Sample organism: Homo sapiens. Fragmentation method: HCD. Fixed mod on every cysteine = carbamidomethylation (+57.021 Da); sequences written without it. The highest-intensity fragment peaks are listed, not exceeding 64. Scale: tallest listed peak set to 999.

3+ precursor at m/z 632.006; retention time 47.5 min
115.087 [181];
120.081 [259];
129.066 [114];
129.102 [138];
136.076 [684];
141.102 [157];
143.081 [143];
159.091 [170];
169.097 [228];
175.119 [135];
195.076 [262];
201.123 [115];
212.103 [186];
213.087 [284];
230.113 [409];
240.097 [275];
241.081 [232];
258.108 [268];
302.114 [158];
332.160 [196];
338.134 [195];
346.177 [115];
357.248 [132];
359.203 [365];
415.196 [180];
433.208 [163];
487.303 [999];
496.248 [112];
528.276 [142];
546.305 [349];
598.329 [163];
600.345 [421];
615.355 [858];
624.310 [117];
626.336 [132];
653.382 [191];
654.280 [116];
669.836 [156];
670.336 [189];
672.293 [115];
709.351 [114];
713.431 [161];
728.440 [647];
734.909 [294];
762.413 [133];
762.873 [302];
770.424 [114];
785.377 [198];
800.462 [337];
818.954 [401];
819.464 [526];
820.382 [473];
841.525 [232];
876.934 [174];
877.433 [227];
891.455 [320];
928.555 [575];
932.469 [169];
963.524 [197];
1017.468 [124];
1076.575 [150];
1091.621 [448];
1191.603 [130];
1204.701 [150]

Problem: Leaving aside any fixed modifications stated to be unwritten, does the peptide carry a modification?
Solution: None.

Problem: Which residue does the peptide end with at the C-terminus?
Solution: Lysine, i.e. K.

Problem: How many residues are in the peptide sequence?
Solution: 16 residues in total.

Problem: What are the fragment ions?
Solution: 129.102 (y1-H2O), 136.076 (immonium Y), 141.102 (int(PA-CO)), 169.097 (int(PA)), 201.123 (int(SL)), 230.113 (a2), 240.097 (b2-H2O), 241.081 (b2-NH3), 258.108 (b2), 332.160 (int(PAY)), 338.134 (b3-NH3), 433.208 (int(PAYT)), 546.305 (y14+++), 598.329 (y5-NH3), 615.355 (y5), 626.336 (parent-NH3+++), 653.382 (y11++), 672.293 (b6-H2O), 709.351 (int(PAYTLY)), 728.440 (y6), 734.909 (y12++), 770.424 (y13++), 785.377 (b7-H2O), 818.954 (y14++), 841.525 (y7), 928.555 (y8), 1091.621 (y9), 1204.701 (y10)

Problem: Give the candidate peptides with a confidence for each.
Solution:
1. QEPAYTLYSLIQPSRK, almost certain, 99%